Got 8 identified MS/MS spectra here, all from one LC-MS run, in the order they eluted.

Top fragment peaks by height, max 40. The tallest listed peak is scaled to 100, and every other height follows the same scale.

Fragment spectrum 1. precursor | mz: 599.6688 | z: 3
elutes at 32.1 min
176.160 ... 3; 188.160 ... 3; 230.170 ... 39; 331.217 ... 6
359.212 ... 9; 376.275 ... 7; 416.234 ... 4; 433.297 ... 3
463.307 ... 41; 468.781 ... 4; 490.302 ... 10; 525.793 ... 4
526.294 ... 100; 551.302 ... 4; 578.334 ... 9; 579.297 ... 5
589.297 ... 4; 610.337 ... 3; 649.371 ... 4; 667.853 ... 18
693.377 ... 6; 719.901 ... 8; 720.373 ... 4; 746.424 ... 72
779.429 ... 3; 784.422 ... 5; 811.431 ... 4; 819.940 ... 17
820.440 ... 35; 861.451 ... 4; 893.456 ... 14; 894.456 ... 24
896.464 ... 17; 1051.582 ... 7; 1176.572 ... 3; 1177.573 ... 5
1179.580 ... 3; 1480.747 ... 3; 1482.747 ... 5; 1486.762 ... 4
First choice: [TMT6plex]-EGYK[TMT6plex]DPADSK[TMT6plex] [very high]
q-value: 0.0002
Protein's organism: Drosophila melanogaster
Stretches of unproven order: none
Explained peaks:
* 230.17 = tag ion
* 331.22 = a1
* 359.21 = b1
* 376.28 = y1
* 416.23 = b2
* 463.31 = y2
* 468.78 = b4 2+
* 526.29 = b5 2+
* 551.30 = a3
* 578.33 = y3
* 579.30 = b3
* 610.34 = b7 2+
* 649.37 = y4
* 667.85 = b8 2+
* 693.38 = internal GYK[TMT6plex]D
* 719.90 = y9 2+
* 746.42 = y5
* 861.45 = y6
* 1051.58 = b5

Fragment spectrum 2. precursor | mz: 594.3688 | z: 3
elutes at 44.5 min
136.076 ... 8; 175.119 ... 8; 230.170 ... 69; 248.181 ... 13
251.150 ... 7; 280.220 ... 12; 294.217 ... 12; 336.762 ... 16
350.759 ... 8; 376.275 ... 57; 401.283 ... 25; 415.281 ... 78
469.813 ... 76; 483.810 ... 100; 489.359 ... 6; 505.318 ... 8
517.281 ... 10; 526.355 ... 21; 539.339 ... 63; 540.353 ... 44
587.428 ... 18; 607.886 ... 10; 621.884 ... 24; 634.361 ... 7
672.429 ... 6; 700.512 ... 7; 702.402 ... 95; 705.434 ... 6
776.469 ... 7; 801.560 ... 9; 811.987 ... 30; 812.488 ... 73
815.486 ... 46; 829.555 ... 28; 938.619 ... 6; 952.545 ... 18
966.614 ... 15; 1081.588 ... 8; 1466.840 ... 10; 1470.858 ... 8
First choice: [TMT6plex]-K[TMT6plex]IEHLYYK[TMT6plex] [very high]
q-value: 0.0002
Protein's organism: Drosophila melanogaster
Stretches of unproven order: none
Explained peaks:
* 136.08 = immonium Y
* 230.17 = tag ion
* 251.15 = internal HL
* 294.22 = b1 2+
* 350.76 = b2 2+
* 376.28 = y1
* 415.28 = b3 2+
* 483.81 = b4 2+
* 539.34 = y2
* 540.35 = b5 2+
* 587.43 = b1
* 621.88 = b6 2+
* 700.51 = b2
* 702.40 = y3
* 801.56 = a3
* 815.49 = y4
* 829.56 = b3
* 938.62 = a4
* 952.55 = y5
* 966.61 = b4
* 1081.59 = y6

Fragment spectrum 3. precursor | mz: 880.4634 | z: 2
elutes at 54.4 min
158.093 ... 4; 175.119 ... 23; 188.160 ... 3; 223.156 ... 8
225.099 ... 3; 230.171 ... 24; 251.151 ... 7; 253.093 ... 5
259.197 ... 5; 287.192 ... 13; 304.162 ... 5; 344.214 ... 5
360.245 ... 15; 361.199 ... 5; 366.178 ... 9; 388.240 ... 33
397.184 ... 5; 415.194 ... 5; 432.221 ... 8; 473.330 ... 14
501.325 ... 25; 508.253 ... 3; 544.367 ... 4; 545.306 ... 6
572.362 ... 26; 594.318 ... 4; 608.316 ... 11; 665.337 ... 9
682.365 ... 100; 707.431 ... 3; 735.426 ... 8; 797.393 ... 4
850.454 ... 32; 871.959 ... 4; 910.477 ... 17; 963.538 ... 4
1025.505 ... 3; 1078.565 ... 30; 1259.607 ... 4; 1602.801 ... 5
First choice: [TMT6plex]-GTIAYDIDHIQER [very high]
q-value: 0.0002
Protein's organism: Drosophila melanogaster
Stretches of unproven order: none
Explained peaks:
* 158.09 = y1-NH3
* 175.12 = y1
* 223.16 = internal HI-CO
* 225.10 = internal DH-CO
* 230.17 = tag ion
* 251.15 = internal HI
* 253.09 = internal DH
* 259.20 = a1
* 287.19 = b1
* 304.16 = y2
* 360.25 = a2
* 366.18 = internal IDH
* 388.24 = b2
* 415.19 = y3-NH3
* 432.22 = y3
* 473.33 = a3
* 501.33 = b3
* 508.25 = internal HIQE
* 544.37 = a4
* 545.31 = y4
* 572.36 = b4
* 608.32 = b9 2+
* 665.34 = y5-NH3
* 682.37 = y5
* 707.43 = a5
* 735.43 = b5
* 797.39 = y6
* 850.45 = b6
* 871.96 = prec-NH3 2+
* 910.48 = y7
* 963.54 = b7
* 1025.51 = y8
* 1078.57 = b8
* 1259.61 = y10

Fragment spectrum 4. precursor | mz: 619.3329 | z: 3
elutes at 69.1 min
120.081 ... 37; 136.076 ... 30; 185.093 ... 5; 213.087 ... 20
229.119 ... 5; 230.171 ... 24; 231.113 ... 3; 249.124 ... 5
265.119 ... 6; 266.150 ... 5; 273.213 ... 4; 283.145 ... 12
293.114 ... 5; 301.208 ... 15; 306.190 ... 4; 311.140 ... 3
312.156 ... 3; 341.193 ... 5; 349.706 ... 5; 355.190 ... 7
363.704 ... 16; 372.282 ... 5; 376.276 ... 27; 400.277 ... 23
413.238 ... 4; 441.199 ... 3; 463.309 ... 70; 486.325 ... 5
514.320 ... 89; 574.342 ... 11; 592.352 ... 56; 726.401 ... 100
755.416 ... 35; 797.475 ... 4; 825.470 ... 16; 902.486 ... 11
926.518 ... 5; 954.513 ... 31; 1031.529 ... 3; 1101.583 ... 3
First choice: [TMT6plex]-AVNPDVEFYESK[TMT6plex] [very high]
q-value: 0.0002
Protein's organism: Drosophila melanogaster
Stretches of unproven order: P4-D5
Explained peaks:
* 120.08 = immonium F
* 136.08 = immonium Y
* 185.09 = internal PD-CO
* 213.09 = internal PD
* 229.12 = internal VE
* 230.17 = tag ion
* 265.12 = internal YE-CO
* 273.21 = a1
* 283.15 = internal FY-CO
* 293.11 = internal YE
* 301.21 = b1
* 311.14 = internal FY
* 312.16 = internal PDV
* 372.28 = a2
* 376.28 = y1
* 400.28 = b2
* 441.20 = internal PDVE
* 463.31 = y2
* 486.33 = a3
* 514.32 = b3
* 574.34 = y3-H2O
* 592.35 = y3
* 726.40 = b5
* 755.42 = y4
* 797.48 = a6
* 825.47 = b6
* 902.49 = y5
* 926.52 = a7
* 954.51 = b7
* 1031.53 = y6
* 1101.58 = b8

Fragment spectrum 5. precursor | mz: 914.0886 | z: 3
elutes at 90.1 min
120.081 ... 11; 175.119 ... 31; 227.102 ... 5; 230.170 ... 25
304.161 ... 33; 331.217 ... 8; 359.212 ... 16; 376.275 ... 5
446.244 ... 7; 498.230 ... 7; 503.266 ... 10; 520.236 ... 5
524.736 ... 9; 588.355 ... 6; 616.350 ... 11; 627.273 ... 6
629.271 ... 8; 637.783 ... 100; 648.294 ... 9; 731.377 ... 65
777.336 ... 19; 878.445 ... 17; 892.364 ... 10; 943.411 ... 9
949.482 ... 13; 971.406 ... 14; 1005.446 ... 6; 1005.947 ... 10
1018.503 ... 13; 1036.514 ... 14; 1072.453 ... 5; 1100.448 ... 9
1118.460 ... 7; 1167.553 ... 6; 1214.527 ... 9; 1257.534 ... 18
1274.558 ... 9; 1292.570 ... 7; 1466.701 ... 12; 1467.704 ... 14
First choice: [TMT6plex]-ESGLDFASMLADPERDEQSEER [very high]
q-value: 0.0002
Stretches of unproven order: L10-D12, P13-E14, S19-E20
Explained peaks:
* 120.08 = immonium F
* 175.12 = y1
* 227.10 = internal PE
* 230.17 = tag ion
* 304.16 = y2
* 331.22 = a1
* 359.21 = b1
* 446.24 = b2
* 498.23 = internal DPER
* 503.27 = b3
* 520.24 = y4
* 524.74 = y8 2+
* 588.36 = a4
* 616.35 = b4
* 627.27 = internal PERDE
* 629.27 = y10-NH3 2+
* 637.78 = y10 2+
* 648.29 = y5
* 731.38 = b5
* 777.34 = y6
* 878.45 = b6
* 892.36 = y7
* 949.48 = b7
* 1005.45 = y17 2+
* 1005.95 = y17 2+ isotope
* 1018.50 = b8-H2O
* 1036.51 = b8
* 1167.55 = b9
* 1257.53 = y10-NH3
* 1274.56 = y10
* 1466.70 = b12
* 1467.70 = b12 isotope

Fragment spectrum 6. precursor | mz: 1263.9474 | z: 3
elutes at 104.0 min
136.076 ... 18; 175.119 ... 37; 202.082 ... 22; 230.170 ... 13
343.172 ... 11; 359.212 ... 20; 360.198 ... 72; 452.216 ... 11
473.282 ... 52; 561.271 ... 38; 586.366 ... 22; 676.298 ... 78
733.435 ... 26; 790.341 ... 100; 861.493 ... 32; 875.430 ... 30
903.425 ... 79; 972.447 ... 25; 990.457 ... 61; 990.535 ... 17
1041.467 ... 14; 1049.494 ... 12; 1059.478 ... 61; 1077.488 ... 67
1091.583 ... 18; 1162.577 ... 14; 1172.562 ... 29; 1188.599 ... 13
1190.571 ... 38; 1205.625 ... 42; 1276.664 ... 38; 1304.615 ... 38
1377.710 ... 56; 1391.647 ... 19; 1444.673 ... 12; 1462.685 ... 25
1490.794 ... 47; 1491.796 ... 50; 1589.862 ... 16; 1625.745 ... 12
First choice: [TMT6plex]-ESDDNLSSINSAYTDNSSAVLTANTEQFIIGQR [very high]
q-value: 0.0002
Protein's organism: Drosophila melanogaster
Stretches of unproven order: S2-D3, T14-A19, G31-Q32
Explained peaks:
* 136.08 = immonium Y
* 175.12 = y1
* 202.08 = internal NS
* 230.17 = tag ion
* 343.17 = y3-NH3
* 359.21 = b1
* 360.20 = y3
* 473.28 = y4
* 561.27 = b3
* 586.37 = y5
* 676.30 = b4
* 733.44 = y6
* 790.34 = b5
* 861.49 = y7
* 875.43 = a6
* 903.43 = b6
* 972.45 = b7-H2O
* 990.46 = b7
* 990.54 = y8
* 1049.49 = a8
* 1059.48 = b8-H2O
* 1077.49 = b8
* 1091.58 = y9
* 1162.58 = a9
* 1172.56 = b9-H2O
* 1188.60 = y10-NH3
* 1190.57 = b9
* 1205.63 = y10
* 1276.66 = y11
* 1304.62 = b10
* 1377.71 = y12
* 1391.65 = b11
* 1444.67 = b12-H2O
* 1462.69 = b12
* 1490.79 = y13
* 1491.80 = y13 isotope
* 1589.86 = y14
* 1625.75 = b13

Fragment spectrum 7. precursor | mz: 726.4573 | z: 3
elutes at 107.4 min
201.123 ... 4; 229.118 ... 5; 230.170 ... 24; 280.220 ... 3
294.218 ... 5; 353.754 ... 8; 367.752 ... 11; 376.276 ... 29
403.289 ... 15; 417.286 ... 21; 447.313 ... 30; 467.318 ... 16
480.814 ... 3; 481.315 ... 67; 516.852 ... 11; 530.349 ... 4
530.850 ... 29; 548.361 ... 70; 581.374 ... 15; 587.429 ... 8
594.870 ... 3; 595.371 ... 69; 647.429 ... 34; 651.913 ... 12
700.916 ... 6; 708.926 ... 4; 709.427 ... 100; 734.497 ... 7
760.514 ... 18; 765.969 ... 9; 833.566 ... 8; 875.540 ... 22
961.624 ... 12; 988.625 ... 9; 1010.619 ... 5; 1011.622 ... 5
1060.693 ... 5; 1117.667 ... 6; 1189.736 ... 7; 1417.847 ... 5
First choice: [TMT6plex]-K[TMT6plex]FVQVEIDLVTAK[TMT6plex] [very high]
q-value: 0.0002
Protein's organism: Drosophila melanogaster
Stretches of unproven order: none
Explained peaks:
* 201.12 = internal VT
* 229.12 = internal VE
* 230.17 = tag ion
* 294.22 = b1 2+
* 367.75 = b2 2+
* 376.28 = y1
* 417.29 = b3 2+
* 447.31 = y2
* 481.32 = b4 2+
* 530.35 = y3-H2O
* 530.85 = b5 2+
* 548.36 = y3
* 587.43 = b1
* 595.37 = b6 2+
* 647.43 = y4
* 651.91 = b7 2+
* 700.92 = b8-NH3 2+
* 709.43 = b8 2+
* 734.50 = b2
* 760.51 = y5
* 765.97 = b9 2+
* 833.57 = b3
* 875.54 = y6
* 961.62 = b4
* 988.63 = y7
* 1060.69 = b5
* 1117.67 = y8
* 1189.74 = b6
* 1417.85 = b8

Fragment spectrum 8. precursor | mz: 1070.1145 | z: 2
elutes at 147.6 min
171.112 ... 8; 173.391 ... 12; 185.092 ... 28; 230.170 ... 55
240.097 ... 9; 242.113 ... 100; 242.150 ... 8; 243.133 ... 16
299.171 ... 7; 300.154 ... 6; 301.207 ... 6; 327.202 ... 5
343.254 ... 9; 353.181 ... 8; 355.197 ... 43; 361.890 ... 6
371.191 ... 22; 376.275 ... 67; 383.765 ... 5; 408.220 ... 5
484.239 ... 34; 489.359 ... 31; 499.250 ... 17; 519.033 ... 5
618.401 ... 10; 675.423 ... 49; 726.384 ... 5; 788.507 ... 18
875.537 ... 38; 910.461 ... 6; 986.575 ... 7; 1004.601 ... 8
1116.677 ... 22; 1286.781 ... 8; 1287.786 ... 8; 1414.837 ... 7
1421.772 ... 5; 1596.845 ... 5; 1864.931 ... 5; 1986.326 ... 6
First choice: [Acetyl]-AAGLEQLQGLLQSLGELK[TMT6plex] [very high]
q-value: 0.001
Protein's organism: Drosophila melanogaster
Stretches of unproven order: A1-A2, Q6-L7, L11-Q12
Explained peaks:
* 171.11 = internal GL
* 185.09 = b2
* 230.17 = tag ion
* 242.11 = b3
* 242.15 = internal QL
* 243.13 = internal LE
* 299.17 = internal LQG
* 300.15 = internal GLE
* 327.20 = a4
* 353.18 = internal LEQ-H2O
* 355.20 = b4
* 371.19 = internal LEQ
* 376.28 = y1
* 484.24 = b5
* 489.36 = y2
* 499.25 = internal EQLQ
* 618.40 = y3
* 675.42 = y4
* 788.51 = y5
* 875.54 = y6
* 910.46 = b9
* 986.58 = y7-NH3
* 1116.68 = y8
* 1286.78 = y10
* 1287.79 = y10 isotope
* 1414.84 = y11

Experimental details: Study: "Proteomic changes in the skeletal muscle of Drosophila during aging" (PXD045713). The analysed material came from Drosophila melanogaster. Peptides were produced with trypsin as the protease. Peptides were fragmented with HCD and the spectra were recorded on Orbitrap Fusion.